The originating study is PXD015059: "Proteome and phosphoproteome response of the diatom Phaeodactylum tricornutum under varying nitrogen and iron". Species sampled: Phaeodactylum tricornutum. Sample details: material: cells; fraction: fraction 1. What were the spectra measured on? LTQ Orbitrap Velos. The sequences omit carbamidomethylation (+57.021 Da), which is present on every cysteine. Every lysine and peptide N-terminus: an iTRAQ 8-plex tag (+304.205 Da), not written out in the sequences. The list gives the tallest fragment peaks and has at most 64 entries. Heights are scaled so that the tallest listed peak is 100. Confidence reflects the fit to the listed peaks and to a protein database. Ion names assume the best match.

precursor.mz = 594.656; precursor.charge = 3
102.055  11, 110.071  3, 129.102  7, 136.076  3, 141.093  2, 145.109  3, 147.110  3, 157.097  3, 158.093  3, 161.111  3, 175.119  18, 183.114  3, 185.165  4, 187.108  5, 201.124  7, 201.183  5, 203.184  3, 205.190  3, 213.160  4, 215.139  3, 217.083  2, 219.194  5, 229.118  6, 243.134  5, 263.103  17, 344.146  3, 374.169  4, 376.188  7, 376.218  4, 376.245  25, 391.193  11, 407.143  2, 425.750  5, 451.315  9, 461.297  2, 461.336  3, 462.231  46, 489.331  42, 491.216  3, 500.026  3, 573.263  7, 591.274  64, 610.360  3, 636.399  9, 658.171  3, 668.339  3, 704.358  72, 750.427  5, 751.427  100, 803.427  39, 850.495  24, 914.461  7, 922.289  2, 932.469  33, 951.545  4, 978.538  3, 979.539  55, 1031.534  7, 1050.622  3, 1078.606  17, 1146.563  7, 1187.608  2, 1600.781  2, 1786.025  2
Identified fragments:
  751.43 b4
  704.36 y6
  591.27 y5
  979.54 b6
  462.23 y4
  489.33 b2
  803.43 y7
  932.47 y8
  376.25 b1
  850.50 b5
  175.12 y1
  1078.61 b7
  263.10 internal FD
  391.19 y3
  102.06 imm. E
  636.40 b3
  573.26 y5-H2O
  1146.56 y10
  914.46 y8-H2O
  1031.53 y9
  201.12 internal VE-CO
  376.19 internal IFD
  229.12 internal VE
  243.13 internal LE
  951.55 a6
  185.17 internal VL-CO
  213.16 internal VL
  374.17 y3-NH3
  344.15 internal DVE
  215.14 internal LE-CO
  461.34 a2
  158.09 y1-NH3
  1050.62 a7
  491.22 internal FDVE
  217.08 internal SE
Plausible peptides:
* AIFDVEVLEASER (99%)
Chemical formula: C72[13C]7H128N19[15N]O26 | Explained intensity: 87% | Bond coverage: 11 of 12